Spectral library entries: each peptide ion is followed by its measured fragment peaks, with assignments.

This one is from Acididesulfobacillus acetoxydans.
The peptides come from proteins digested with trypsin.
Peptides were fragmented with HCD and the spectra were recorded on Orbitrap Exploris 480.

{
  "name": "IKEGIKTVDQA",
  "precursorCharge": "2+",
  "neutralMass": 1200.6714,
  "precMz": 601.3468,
  "ms2": {"101.07": [49, "Imm-Q"],"129.10": 1000,"147.11": 61,"187.15": 98,"197.13": 86,"200.11": [61, "y2-18"],"201.09": [72, "y2-17"],"203.11": 29,"215.14": 70,"218.12": [38, "y2"],"231.10": 48,"240.14": 45,"242.19": [140, "b2"],"244.10": 37,"258.11": 35,"259.10": 33,"286.14": 48,"316.12": [33, "y3-17"],"326.17": 36,"353.22": [29, "b3-18"],"360.14": 31,"371.23": [58, "b3"],"398.25": 34,"416.25": 193,"420.26": 38,"428.26": [46, "b4"],"436.26": 39,"473.23": 67,"484.78": 68,"492.80": [63, "b9^2"],"493.78": 64,"501.31": 65,"536.30": [95, "y10-17^2"],"541.34": [45, "b5"],"544.30": 157,"544.81": [312, "y10^2"],"556.83": [52, "b10^2"],"572.32": 29,"591.84": 42,"592.35": [85, "precursor-18^2"],"592.84": [92, "precursor-17^2"],"614.36": 34,"615.39": 141,"628.38": 71,"661.36": [86, "y6"],"728.48": 93,"743.40": 109,"818.40": 42,"831.46": [135, "y8"],"832.48": 63,"853.48": 30,"857.51": 111,"869.56": [64, "b8"],"871.49": 86,"872.48": 37,"942.51": [104, "y9-18"],"960.51": [280, "y9"],"969.56": 38,"984.58": [100, "b9"],"986.55": 163,"988.57": 38,"1071.58": [32, "y10-17"],"1087.62": 39,"1088.62": [49, "y10"]}
}
Posterior probability: 99%

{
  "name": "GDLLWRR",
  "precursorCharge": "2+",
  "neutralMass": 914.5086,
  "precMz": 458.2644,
  "ms2": {"102.06": 67,"110.07": 51,"112.09": [115, "Imm-R-17"],"113.97": 24,"115.09": 48,"120.08": 528,"129.10": 162,"132.85": 29,"136.08": 136,"147.11": 39,"158.09": [39, "y1-17"],"169.06": 39,"173.06": [33, "b2"],"175.12": [375, "y1"],"182.75": 30,"186.09": 40,"187.15": 66,"199.18": 59,"201.12": 41,"204.86": 26,"212.10": 35,"215.14": 52,"217.10": 48,"240.14": 26,"244.17": 39,"248.16": 79,"258.11": 35,"286.14": [153, "b3"],"314.19": [41, "y2-17"],"315.70": [36, "y4^2"],"343.21": 68,"372.24": [1000, "y5^2"],"418.75": 73,"423.74": 31,"426.75": 93,"429.76": [35, "y6^2"],"437.75": 31,"440.27": 37,"449.75": [66, "precursor-17^2"],"472.29": 39,"475.28": 47,"491.26": 76,"500.28": [327, "y3-17"],"517.30": [63, "y3"],"549.32": 39,"555.79": 110,"557.32": 46,"557.84": 60,"559.38": 56,"588.35": 35,"595.79": 44,"603.33": 42,"604.30": 121,"612.81": 190,"613.35": [221, "y4-17"],"618.30": 37,"625.34": 40,"630.38": [38, "y4"],"701.43": 73,"726.44": [42, "y5-17"],"741.41": [41, "b6"],"747.20": 30,"758.49": 34,"759.42": 88}
}
Posterior probability: 90%

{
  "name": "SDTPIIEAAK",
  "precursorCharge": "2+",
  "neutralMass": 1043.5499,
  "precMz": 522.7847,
  "ms2": {"110.07": 32,"129.07": 33,"129.10": [503, "y1-18"],"130.09": [61, "y1-17"],"131.08": 32,"147.11": [180, "y1"],"153.10": 42,"157.06": 116,"171.11": [57, "TP-28 internal"],"175.07": [167, "a2"],"175.12": 77,"181.10": [54, "TP-18 internal"],"183.15": [170, "PI-28 internal"],"187.11": 338,"199.11": [32, "TP internal"],"203.07": [492, "b2"],"211.15": [101, "PI internal"],"213.09": 56,"215.10": 153,"216.14": 81,"217.08": [45, "DT internal"],"218.15": [48, "y2"],"258.11": 89,"289.19": [104, "y3"],"294.18": 40,"304.12": [136, "b3"],"324.23": [55, "PII internal"],"332.04": 57,"359.69": 37,"371.23": [589, "y7^2"],"379.20": 35,"385.21": [40, "IEAA internal"],"400.22": [60, "y4-18"],"412.75": [225, "y8-18^2"],"415.20": 135,"418.23": [183, "y4"],"421.75": [120, "y8^2"],"440.26": 203,"447.26": 60,"453.27": [85, "PIIE internal"],"470.26": [66, "y9-18^2"],"480.27": 35,"494.23": 36,"514.27": [44, "precursor-17^2"],"531.32": [455, "y5"],"553.35": 195,"587.31": 31,"595.35": [74, "PIIEAA internal"],"600.29": 96,"601.29": 105,"610.99": 65,"611.32": 48,"644.40": [305, "y6"],"654.38": 30,"668.38": 141,"715.31": 108,"716.31": 229,"717.30": 62,"718.37": 194,"741.45": [1000, "y7"],"828.40": 65,"829.40": 286,"831.44": 380,"842.50": [152, "y8"]}
}
Posterior probability: 99%

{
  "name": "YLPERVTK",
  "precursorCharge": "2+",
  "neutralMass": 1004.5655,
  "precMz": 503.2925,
  "ms2": {"110.07": 16,"112.09": [13, "Imm-R-17"],"120.08": 22,"129.10": [93, "y1-18"],"130.09": [28, "y1-17"],"136.08": [358, "Imm-Y"],"147.11": [46, "y1"],"148.06": 12,"175.12": 61,"210.13": 19,"230.12": 13,"246.13": 87,"248.16": [17, "y2"],"249.16": [507, "a2"],"257.16": 16,"274.12": 83,"274.19": 94,"276.17": 23,"277.16": [73, "b2"],"286.15": [25, "ER internal"],"303.18": 85,"356.22": [32, "y6-18^2"],"356.71": 24,"357.20": 10,"365.22": [555, "y6^2"],"365.28": 20,"375.20": 19,"383.21": [20, "PER internal"],"403.17": 29,"421.76": [48, "y7^2"],"460.18": 143,"460.26": 18,"482.28": [16, "PERV internal"],"486.24": 15,"494.77": 14,"583.32": [29, "PERVT internal"],"594.29": 28,"601.33": 98,"632.38": [42, "y5"],"711.42": [26, "y6-18"],"712.40": [38, "y6-17"],"729.43": [1000, "y6"],"732.37": 17,"842.52": [28, "y7"],"843.51": 14}
}
Posterior probability: 99%

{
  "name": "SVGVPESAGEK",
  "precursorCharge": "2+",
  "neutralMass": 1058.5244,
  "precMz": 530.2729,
  "ms2": {"110.07": 265,"120.08": 114,"129.10": [785, "y1-18"],"136.08": 938,"147.11": [72, "y1"],"159.11": [551, "a2"],"175.12": 255,"183.11": 142,"187.11": [283, "b2"],"211.11": 127,"225.10": 75,"228.14": 298,"234.13": 83,"240.14": 196,"244.13": [449, "b3"],"248.16": 82,"292.13": 142,"303.18": 116,"315.20": 135,"375.17": 105,"377.51": 111,"385.22": 115,"393.18": 141,"399.21": 336,"418.20": 137,"440.24": 240,"446.20": 113,"455.54": 105,"464.21": 105,"466.75": 83,"487.88": 73,"491.25": [122, "y5"],"493.56": 113,"495.27": 95,"497.23": 285,"498.28": 683,"521.78": 139,"524.63": 111,"524.96": 121,"525.58": 100,"556.75": 104,"560.38": 98,"565.76": 536,"569.28": 192,"582.75": 73,"597.35": 739,"600.27": 90,"609.28": 463,"610.33": 100,"666.88": 153,"668.39": 880,"673.80": 102,"682.81": 396,"689.43": 80,"698.33": 208,"717.34": [1000, "y7"],"731.32": 151,"739.83": 320,"745.32": 196,"769.44": 756,"835.38": 196,"873.44": [326, "y9"],"936.44": 105,"993.45": 363}
}
Posterior probability: 99%

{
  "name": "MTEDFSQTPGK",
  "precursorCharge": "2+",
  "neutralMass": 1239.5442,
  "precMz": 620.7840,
  "ms2": {"102.06": [104, "Imm-E"],"104.05": [602, "Imm-M"],"110.07": 219,"120.08": [168, "Imm-F"],"129.10": [400, "y1-18"],"147.11": [140, "y1"],"157.10": 100,"160.08": 581,"175.12": 278,"203.10": 146,"204.14": [94, "y2"],"205.10": [539, "a2"],"214.06": 99,"215.09": [252, "b2-18"],"231.10": 98,"233.10": [417, "b2"],"233.17": 129,"237.13": 130,"247.11": 98,"290.15": 109,"295.08": 120,"301.15": 121,"301.19": [1000, "y3"],"306.16": 145,"322.15": 130,"344.13": [94, "b3-18"],"346.13": [143, "TED internal"],"402.24": [273, "y4"],"473.27": 95,"477.17": [130, "b4"],"533.27": 109,"541.76": 676,"547.79": 115,"556.31": 162,"559.27": 615,"559.60": 341,"559.94": 125,"571.30": 96,"576.30": 95,"588.31": 758,"591.62": 137,"599.28": 88,"603.28": 208,"611.80": 137,"612.28": 423,"614.64": 93,"614.98": 95,"617.33": [467, "y6"],"704.37": 401,"720.34": 480,"764.40": [379, "y7"],"769.88": 418,"799.41": 107,"799.91": 125,"817.45": 297,"818.44": 295,"838.41": 120,"838.90": 168,"879.42": [704, "y8"],"945.54": 304,"976.59": 111,"990.47": [108, "y9-18"],"1008.47": [749, "y9"],"1109.52": [425, "y10"]}
}
Posterior probability: 99%